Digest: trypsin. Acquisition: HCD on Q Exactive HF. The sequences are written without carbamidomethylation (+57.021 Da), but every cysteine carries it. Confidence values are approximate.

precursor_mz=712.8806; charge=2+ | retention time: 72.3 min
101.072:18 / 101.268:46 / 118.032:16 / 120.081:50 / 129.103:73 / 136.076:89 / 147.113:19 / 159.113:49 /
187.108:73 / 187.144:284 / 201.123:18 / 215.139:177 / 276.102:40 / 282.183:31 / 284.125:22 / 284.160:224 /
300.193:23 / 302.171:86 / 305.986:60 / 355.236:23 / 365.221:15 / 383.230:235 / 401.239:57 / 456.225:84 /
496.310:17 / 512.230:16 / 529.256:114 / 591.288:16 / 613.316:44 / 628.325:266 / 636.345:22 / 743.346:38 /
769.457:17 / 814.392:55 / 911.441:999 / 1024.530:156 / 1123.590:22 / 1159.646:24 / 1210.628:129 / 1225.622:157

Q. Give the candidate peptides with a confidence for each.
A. TISVLPADVPRPC (very strong, 99%)

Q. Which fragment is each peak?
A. internal SV-CO = 159.11, internal SV = 187.11, a2+ = 187.14, internal IS = 201.12, b2+ = 215.14, y2+ = 276.10, internal LPA = 282.18, internal PAD = 284.13, b3-H2O+ = 284.16, internal ISV = 300.19, b3+ = 302.17, b4-H2O+ = 383.23, b4+ = 401.24, y8++ = 456.23, b5-H2O+ = 496.31, y4-NH3+ = 512.23, y4+ = 529.26, y5+ = 628.33, internal PADVPR = 636.35, y6+ = 743.35, y7+ = 814.39, y8+ = 911.44, y9+ = 1024.53, y10+ = 1123.59, y11+ = 1210.63

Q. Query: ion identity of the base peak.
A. m/z 911.441 corresponds to y8+, i.e. the last 8 residues (PADVPRPC), charge 1+.